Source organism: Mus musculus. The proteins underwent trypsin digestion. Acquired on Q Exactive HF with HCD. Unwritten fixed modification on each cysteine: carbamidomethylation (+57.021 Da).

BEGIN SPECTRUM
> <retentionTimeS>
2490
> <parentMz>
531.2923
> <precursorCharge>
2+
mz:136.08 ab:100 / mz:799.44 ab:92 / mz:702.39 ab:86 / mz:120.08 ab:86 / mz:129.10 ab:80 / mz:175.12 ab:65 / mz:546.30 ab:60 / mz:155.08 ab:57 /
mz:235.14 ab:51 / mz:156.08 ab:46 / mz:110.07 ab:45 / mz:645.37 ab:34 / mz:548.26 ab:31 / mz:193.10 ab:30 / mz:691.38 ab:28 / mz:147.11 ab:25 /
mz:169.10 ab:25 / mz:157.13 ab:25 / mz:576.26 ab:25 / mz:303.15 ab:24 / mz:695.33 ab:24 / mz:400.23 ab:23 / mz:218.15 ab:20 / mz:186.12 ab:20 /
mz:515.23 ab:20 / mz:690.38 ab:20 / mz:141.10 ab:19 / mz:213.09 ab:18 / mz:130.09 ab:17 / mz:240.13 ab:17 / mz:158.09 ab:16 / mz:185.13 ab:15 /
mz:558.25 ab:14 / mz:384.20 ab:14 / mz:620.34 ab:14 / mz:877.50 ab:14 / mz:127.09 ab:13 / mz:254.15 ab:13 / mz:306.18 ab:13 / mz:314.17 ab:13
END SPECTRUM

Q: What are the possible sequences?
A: YVPGVGNVTR
Confidence: 99%
Competing matches: nothing close

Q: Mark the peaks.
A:
136.08	imm. Y
158.09	y1-NH3
175.12	y1
235.14	a2
254.15	int. VPG
400.23	y8++
546.30	y5
645.37	y6
702.39	y7
799.44	y8

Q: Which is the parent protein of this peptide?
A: E3 ubiquitin-protein ligase UBR1 (Ubr1, O70481), residues 755 to 764.

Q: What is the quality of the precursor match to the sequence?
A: The error is +3.3 ppm, given a calculated m/z of 531.2905.

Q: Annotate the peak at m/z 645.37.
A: Identity of m/z 645.37: y6 - the last 6 residues (VGNVTR), charge 1+.

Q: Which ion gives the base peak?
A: The peak at m/z 136.08 comes from imm. Y, that is, the immonium ion of tyrosine.